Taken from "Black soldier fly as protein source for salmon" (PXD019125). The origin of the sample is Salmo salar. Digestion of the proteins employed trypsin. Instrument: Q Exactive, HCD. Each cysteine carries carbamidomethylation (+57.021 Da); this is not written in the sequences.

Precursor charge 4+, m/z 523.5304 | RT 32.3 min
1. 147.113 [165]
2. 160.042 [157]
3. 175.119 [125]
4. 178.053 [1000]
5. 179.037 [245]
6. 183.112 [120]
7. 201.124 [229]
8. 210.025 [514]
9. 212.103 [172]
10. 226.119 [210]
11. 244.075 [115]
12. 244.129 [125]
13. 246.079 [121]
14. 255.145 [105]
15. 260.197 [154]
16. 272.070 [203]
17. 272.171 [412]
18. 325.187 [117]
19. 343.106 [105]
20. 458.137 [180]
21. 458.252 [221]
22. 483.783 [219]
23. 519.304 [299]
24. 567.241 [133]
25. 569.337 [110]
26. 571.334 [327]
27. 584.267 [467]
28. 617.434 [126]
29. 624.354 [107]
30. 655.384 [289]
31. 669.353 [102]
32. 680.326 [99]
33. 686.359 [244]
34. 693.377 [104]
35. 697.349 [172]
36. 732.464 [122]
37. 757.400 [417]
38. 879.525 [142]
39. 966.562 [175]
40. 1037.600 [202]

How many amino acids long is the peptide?
It has 18 residues.

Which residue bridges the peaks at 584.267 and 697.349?
Peak-to-peak difference 113.082; matches leucine or isoleucine (L/I), residue mass 113.084.

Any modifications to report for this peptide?
Yes, it carries acetylation on the N-terminus.

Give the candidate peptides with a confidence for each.
[+42.0106]-SDKPNLEEVASFDKTKLK
Chance of being right: 0.99
Close rivals: none

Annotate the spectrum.
147.113 (y1); 260.197 (y2); 325.187 (internal-PNL); 483.783 (y8^2+); 519.304 (y9^2+); 567.241 (b5-NH3); 584.267 (b5); 617.434 (y5); 624.354 (y11-H2O^2+); 669.353 (a6); 680.326 (b12^2+); 697.349 (b6); 732.464 (y6); 879.525 (y7); 966.562 (y8); 1037.600 (y9)

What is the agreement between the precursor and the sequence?
We calculate m/z 523.5297, so the error is +1.4 ppm.

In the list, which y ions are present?
y1, y2, y5, y6, y7, y8 and y9.